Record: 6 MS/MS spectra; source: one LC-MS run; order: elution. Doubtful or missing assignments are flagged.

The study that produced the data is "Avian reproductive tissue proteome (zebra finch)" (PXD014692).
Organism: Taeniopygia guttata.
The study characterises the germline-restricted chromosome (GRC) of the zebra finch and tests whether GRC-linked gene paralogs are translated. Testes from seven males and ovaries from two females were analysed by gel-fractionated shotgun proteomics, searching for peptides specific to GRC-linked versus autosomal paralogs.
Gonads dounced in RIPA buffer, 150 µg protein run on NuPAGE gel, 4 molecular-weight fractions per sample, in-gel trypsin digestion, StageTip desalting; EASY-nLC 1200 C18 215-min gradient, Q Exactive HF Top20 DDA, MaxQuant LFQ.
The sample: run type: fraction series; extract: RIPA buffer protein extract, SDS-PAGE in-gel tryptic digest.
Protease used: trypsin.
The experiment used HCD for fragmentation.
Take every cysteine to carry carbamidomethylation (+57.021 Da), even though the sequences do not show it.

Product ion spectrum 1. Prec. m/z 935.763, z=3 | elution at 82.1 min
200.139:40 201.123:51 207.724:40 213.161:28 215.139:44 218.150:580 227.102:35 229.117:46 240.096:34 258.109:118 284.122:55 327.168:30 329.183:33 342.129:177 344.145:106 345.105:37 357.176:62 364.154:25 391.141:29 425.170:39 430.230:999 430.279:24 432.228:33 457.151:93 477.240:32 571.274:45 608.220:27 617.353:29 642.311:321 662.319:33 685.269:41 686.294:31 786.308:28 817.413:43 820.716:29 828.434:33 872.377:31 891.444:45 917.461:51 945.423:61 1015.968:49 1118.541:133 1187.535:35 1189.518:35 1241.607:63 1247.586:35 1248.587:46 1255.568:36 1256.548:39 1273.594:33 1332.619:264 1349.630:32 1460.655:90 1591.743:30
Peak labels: y2-H2O at 200.139, a2 at 201.123, y2 at 218.150, internal PE at 227.102, b2 at 229.117, internal PDA at 284.122, internal DPE at 342.129, b3 at 344.145, internal PDPD at 425.170, y4 at 430.230, internal PEDTK at 571.274, y6 at 642.311, b6 at 685.269, b7 at 786.308, y10 at 1118.541
Shortlist:
* IDDPEDTKPEDWDKPEHIPDPDAK via the M+3 peak 90%
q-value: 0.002

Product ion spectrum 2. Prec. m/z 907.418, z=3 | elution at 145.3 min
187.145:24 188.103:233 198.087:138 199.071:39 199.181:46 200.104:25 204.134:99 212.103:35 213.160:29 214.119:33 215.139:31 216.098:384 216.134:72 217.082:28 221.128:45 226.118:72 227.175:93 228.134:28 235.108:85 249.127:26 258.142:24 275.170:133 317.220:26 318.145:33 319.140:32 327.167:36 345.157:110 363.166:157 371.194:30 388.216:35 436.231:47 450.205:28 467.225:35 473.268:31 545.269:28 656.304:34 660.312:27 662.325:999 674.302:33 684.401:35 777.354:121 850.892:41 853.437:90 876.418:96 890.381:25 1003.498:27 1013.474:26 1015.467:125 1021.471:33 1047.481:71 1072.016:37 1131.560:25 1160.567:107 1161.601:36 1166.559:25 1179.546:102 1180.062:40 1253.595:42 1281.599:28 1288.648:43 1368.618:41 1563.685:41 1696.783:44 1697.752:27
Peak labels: a2 at 188.103, b2-H2O at 198.087, b2-NH3 at 199.071, b2 at 216.098, internal SE at 217.082, internal FS at 235.108, b3-H2O at 345.157, b3 at 363.166, y3 at 436.231, b4 at 450.205, internal SELH at 467.225, y5 at 662.325, b6-NH3 at 674.302, y6 at 777.354, y13^2 at 850.892, y7 at 876.418, b8-NH3 at 890.381, y8 at 1013.474, y16^2 at 1015.467, b17-NH3^2 at 1021.471, y17^2 at 1072.016, y9 at 1160.567, y19^2 at 1179.546, y10 at 1288.648, y12 at 1563.685
Shortlist:
* NTFSQLSELHCDKFHVDPENFR 75%
* another sequence or form 25%

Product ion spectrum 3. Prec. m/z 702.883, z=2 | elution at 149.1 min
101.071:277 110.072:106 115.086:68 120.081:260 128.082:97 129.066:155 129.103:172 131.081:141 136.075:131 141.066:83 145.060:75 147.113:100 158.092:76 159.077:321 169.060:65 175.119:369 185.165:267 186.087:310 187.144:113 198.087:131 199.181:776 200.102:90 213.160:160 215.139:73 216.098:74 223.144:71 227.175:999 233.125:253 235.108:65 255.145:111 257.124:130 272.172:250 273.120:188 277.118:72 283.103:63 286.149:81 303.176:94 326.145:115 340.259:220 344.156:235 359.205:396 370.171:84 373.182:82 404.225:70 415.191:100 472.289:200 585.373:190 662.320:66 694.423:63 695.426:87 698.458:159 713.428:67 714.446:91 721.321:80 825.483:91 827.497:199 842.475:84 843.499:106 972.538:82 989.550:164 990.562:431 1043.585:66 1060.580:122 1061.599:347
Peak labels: no ion series assigned
Shortlist: not identified

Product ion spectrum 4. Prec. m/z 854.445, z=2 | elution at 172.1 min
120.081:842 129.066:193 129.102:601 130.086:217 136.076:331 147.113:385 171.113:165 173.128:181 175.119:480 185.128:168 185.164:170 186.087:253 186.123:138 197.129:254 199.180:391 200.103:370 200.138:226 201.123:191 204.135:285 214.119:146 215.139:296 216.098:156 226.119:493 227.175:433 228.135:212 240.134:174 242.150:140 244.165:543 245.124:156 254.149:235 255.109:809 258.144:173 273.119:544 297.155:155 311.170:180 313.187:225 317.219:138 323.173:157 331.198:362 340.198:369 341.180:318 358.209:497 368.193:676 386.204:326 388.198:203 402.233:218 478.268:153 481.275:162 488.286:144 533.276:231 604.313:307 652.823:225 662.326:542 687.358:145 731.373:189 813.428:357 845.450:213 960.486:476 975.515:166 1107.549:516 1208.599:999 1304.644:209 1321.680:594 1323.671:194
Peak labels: immonium F at 120.081, b2 at 129.066, y1-H2O at 129.102, y1-NH3 at 130.086, y1 at 147.113, internal SI-CO at 173.128, internal LA at 185.128, b3 at 186.087, internal LT-H2O at 197.129, internal IL-CO at 199.180, internal SI at 201.123, internal LT at 215.139, internal IL at 227.175, internal GSI-H2O at 240.134, internal QL at 242.150, y2 at 244.165, a4 at 245.124, b4-H2O at 255.109, internal GSI at 258.144, b4 at 273.119, y3-H2O at 313.187, y3 at 331.198, a5 at 358.209, b5-H2O at 368.193, b5 at 386.204, y4 at 402.233, b6-H2O at 481.275, y5 at 533.276, y6 at 604.313, y8 at 845.450, y9 at 960.486, y10 at 1107.549, y11 at 1208.599, y12-NH3 at 1304.644, y12 at 1321.680
Shortlist:
* AGGSILTFDQLAMASPK via the M+1 peak 99%
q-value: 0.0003

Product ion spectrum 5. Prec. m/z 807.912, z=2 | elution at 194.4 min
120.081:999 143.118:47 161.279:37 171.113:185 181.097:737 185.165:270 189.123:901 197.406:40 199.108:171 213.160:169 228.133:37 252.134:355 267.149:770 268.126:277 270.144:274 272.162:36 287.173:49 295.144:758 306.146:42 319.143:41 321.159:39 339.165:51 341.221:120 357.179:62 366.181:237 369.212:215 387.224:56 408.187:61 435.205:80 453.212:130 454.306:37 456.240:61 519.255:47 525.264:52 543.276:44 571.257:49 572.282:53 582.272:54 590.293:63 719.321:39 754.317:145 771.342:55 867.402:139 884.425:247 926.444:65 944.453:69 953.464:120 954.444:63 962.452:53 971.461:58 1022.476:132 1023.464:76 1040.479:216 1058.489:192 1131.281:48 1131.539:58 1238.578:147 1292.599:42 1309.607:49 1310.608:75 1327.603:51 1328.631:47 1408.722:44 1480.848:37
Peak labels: immonium F at 120.081, y2-H2O at 171.113, internal PT-H2O at 181.097, internal VL-CO at 185.165, y2 at 189.123, internal PT at 199.108, internal VL at 213.160, internal NL at 228.133, internal PTA-H2O at 252.134, a2 at 267.149, internal PTA at 270.144, internal TAV at 272.162, b2 at 295.144, internal FAS at 306.146, internal SPTA at 357.179, b3 at 366.181, internal PTAV at 369.212, b4-H2O at 435.205, b4 at 453.212, b5-H2O at 582.272, b7-NH3 at 754.317, b7 at 771.342, b8-NH3 at 867.402, b8 at 884.425, b9-NH3 at 954.444, b9 at 971.461, b10-H2O at 1040.479, b10 at 1058.489, b12-H2O at 1238.578, b13-H2O at 1309.607, b13-NH3 at 1310.608
Shortlist:
* FFASFGNLSSPTAVLG 99%
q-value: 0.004

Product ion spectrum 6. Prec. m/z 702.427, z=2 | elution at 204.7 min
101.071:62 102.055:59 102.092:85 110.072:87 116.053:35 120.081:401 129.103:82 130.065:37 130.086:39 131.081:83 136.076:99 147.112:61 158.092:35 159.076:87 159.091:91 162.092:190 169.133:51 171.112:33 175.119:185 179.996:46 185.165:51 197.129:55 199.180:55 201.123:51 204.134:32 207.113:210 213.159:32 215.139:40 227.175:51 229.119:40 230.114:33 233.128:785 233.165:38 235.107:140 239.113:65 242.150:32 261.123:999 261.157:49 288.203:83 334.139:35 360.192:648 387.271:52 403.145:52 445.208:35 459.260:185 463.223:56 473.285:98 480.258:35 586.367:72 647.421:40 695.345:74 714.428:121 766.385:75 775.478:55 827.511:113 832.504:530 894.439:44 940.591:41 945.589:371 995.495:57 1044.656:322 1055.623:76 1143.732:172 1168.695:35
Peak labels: immonium Q at 101.071, immonium F at 120.081, immonium Y at 136.076, y1-NH3 at 158.092, internal LG at 171.112, y1 at 175.119, internal VL-CO at 185.165, internal VL at 213.159, a2 at 233.128, internal FL-CO at 233.165, b2 at 261.123, internal FL at 261.157, y2 at 288.203, b3 at 360.192, y3 at 387.271, b4 at 459.260, y5 at 647.421, y6 at 775.478, y7 at 832.504, y8 at 945.589, y9 at 1044.656, y10 at 1143.732
Shortlist:
* [Delta:H(2)C(2)]-AYVVLGQFLVLR 80%
* another sequence or form 20%